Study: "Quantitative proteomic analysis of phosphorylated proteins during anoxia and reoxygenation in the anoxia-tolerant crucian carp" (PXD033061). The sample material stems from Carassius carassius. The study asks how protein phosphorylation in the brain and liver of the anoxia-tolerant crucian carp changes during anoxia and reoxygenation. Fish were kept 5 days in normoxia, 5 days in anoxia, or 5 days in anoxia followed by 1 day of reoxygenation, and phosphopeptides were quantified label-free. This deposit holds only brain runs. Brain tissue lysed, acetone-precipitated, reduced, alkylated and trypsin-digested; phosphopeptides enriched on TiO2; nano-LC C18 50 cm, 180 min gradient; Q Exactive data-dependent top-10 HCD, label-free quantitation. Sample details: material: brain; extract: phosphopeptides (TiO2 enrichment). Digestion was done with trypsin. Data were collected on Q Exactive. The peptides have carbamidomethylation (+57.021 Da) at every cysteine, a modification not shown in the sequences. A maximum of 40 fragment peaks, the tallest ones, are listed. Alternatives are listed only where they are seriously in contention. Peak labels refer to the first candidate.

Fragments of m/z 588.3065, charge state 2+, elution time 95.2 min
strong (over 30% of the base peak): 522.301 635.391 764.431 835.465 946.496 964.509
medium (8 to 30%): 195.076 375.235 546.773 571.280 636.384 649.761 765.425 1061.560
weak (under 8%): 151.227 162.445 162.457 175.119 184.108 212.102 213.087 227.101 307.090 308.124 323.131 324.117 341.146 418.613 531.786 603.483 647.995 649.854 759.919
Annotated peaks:
y1 +R: 175.119
y3 +SL: 375.235
y4 +F: 522.301
y5 +L: 635.391
y6 +E: 764.431
y7 +A: 835.465
y8 +E: 964.509
y9 +P: 1061.560
b2 +NP: 212.102
b3 +E: 341.146
y8-H2O: 946.496
b2-NH3: 195.076
b3-H2O: 323.131
b3-NH3: 324.117
a2: 184.108
PE internal: 227.101
Rank 1: NPEAELFSLR (confident, 99%)
PTMs: none
Stretches of unproven order: S8-L9